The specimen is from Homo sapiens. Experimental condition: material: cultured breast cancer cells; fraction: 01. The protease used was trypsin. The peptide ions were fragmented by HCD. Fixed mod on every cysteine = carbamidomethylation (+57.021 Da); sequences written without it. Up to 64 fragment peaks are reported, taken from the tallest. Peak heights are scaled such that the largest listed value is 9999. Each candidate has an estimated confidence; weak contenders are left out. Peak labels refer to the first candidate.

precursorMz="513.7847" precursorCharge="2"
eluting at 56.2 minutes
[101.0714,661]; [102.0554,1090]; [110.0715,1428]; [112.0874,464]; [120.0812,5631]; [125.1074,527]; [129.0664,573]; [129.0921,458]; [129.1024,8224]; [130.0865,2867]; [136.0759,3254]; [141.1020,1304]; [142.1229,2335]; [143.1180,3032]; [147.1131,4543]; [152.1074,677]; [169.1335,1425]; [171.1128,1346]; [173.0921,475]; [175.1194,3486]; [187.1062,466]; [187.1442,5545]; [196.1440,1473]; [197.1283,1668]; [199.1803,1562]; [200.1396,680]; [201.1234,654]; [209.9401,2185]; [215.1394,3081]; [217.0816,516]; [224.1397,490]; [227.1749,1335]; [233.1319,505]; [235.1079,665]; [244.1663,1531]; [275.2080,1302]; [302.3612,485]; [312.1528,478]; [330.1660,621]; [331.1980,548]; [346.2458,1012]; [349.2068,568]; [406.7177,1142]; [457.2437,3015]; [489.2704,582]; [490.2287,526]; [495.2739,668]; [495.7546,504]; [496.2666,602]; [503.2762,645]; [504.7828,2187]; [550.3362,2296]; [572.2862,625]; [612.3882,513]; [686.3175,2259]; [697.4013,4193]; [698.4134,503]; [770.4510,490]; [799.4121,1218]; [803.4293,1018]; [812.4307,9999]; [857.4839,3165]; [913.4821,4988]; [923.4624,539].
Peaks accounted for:
y1 +K: 147.1131
y2 +K: 275.2080
y3 +A: 346.2458
y5 +GF: 550.3362
y6 +F: 697.4013
y6++: 349.2068
y7 +D: 812.4307
y7++: 406.7177
y8 +T: 913.4821
y8++: 457.2437
b2 +LT: 215.1394
b3 +D: 330.1660
y1-H2O: 129.1024
y1-NH3: 130.0865
b2-H2O: 197.1283
b3-H2O: 312.1528
a2: 187.1442
precursor-H2O++: 504.7828
internal AK: 200.1396
internal TD: 217.0816
imm F: 120.0812
Possible identities:
- LTDFGFAKK (99%)
PTMs: none
Elemental formula: C49H75N11O13
Share of listed intensity explained: 57%
Bonds covered: 7 of 8
Stretches of unproven order: G5-F6